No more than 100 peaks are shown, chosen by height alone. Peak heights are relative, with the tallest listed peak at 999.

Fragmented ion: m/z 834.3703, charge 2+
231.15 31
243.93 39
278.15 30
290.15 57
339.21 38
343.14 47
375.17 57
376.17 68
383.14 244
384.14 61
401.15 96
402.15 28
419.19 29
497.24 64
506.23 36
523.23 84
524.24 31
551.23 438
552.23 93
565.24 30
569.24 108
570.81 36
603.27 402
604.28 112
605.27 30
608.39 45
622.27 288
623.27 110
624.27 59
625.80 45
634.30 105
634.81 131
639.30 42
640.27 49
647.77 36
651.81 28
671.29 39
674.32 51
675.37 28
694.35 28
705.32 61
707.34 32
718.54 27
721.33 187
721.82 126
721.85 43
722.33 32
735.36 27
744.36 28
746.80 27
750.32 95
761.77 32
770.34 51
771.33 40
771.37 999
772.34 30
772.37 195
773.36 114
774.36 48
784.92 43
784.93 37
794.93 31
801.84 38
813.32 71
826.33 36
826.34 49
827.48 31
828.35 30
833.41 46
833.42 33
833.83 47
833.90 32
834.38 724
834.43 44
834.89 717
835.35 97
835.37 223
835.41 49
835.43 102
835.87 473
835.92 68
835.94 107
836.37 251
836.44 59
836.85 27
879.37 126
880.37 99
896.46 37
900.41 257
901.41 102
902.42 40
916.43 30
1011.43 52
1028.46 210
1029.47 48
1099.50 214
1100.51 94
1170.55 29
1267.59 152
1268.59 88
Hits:
1. EPC(+71.04)PAAQEPAPSEDR | confident
Chemical formula: C68H106N20O27S | Calculated mass: 1666.7257 Da | Precursor mass error: +0.2 ppm | Explained intensity: 53% | Bond coverage: 12 of 14 | Protein's organism: Homo sapiens | Order not shown by the fragments: E1-P2, D14-R15
Annotation: 290.15 [y2]; 343.14 [internal C(+71.04)PA]; 383.14 [b3-H2O]; 384.14 [b3-H2O M+1]; 401.15 [b3]; 402.15 [b3 M+1]; 419.19 [y3]; 497.24 [internal PAAQE]; 506.23 [y4]; 551.23 [b5-H2O]; 552.23 [b5-H2O M+1]; 569.24 [b5]; 603.27 [y5]; 604.28 [y5 M+1]; 622.27 [b6-H2O]; 623.27 [b6-H2O M+1]; 624.27 [b6-H2O M+2]; 634.30 [y12²⁺]; 639.30 [internal PC(+71.04)PAAQ]; 640.27 [b6]; 674.32 [y6]; 721.33 [y13²⁺]; 721.82 [y13²⁺ M+1]; 722.33 [y13²⁺ M+2]; 750.32 [b7-H2O]; 771.37 [y7]; 772.37 [y7 M+1]; 879.37 [b8-H2O]; 880.37 [b8-H2O M+1]; 900.41 [y8]; 901.41 [y8 M+1]; 902.42 [y8 M+2]; 1011.43 [y9-NH3]; 1028.46 [y9]; 1029.47 [y9 M+1]; 1099.50 [y10]; 1100.51 [y10 M+1]; 1170.55 [y11]; 1267.59 [y12]; 1268.59 [y12 M+1]

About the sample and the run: Material from Homo sapiens was analysed. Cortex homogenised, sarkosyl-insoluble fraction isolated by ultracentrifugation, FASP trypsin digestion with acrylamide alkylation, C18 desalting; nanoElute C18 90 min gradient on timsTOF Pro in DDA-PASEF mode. Conditions of this sample: material: cerebral cortex; clinical group: chronic traumatic encephalopathy; extract: sarkosyl-insoluble fraction. Proteolysis was carried out with trypsin. Instrument | timsTOF Pro.